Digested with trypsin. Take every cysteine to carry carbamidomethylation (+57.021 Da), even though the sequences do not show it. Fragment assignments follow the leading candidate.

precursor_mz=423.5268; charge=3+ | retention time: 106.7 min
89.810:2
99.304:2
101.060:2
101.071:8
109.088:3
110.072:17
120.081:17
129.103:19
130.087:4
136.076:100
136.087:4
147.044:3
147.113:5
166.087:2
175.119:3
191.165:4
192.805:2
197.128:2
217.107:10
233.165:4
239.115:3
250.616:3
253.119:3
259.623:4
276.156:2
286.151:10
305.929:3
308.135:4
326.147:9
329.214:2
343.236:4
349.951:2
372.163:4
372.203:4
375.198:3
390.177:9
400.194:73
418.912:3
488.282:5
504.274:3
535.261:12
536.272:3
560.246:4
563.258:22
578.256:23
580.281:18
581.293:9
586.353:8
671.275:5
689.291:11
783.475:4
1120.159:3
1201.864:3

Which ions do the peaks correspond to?
Q immonium = 101.071, H immonium = 110.072, F immonium = 120.081, Y immonium = 136.076, y1 = 166.087, int(TH) = 239.115, y2 = 253.119, b2 = 286.151, int(STH-H2O) = 308.135, int(STH) = 326.147, y3-H2O = 372.163, a3 = 372.203, y3 = 390.177, b3 = 400.194, a4 = 535.261, y5-H2O = 560.246, b4 = 563.258, y5 = 578.256, y6-NH3 = 689.291

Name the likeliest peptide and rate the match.
RENYQSTHSF (confidence 0.99)

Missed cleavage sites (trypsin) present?
After R1; 1 in total.

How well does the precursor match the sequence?
The mass error is +0.3 ppm, as the calculated m/z is 423.5267.

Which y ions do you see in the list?
y1, y2, y3 and y5.